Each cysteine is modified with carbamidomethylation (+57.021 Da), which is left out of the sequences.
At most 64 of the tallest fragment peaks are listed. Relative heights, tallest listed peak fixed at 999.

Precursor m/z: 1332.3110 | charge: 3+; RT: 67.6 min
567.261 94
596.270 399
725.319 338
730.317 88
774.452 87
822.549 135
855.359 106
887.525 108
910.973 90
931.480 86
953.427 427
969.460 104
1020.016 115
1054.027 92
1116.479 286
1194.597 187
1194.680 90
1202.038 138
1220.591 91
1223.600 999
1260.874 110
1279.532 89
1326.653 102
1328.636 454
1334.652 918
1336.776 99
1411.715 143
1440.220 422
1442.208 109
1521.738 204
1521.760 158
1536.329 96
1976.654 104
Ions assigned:
b5 596.270
b6 725.319
y7 822.549
b8 953.427
b9 1116.479
y32^3 1223.600
p-17^3 1326.653
y24^2 1411.715
y25^2 1440.220
y26^2 1521.760
Best hit: YYPTAEEVYGEDVETLVMDEDEQPLEQPIIKPVR [about even, 60%]; else something unlisted [about even, 40%]
Measured neutral mass: 3993.911 Da

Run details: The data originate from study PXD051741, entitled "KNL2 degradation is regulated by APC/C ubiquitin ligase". The sample originates from Arabidopsis thaliana. Sample details: extract: IgG bead affinity purification, in-gel tryptic digest. Protein digestion was performed with trypsin. Which instrument? maXis.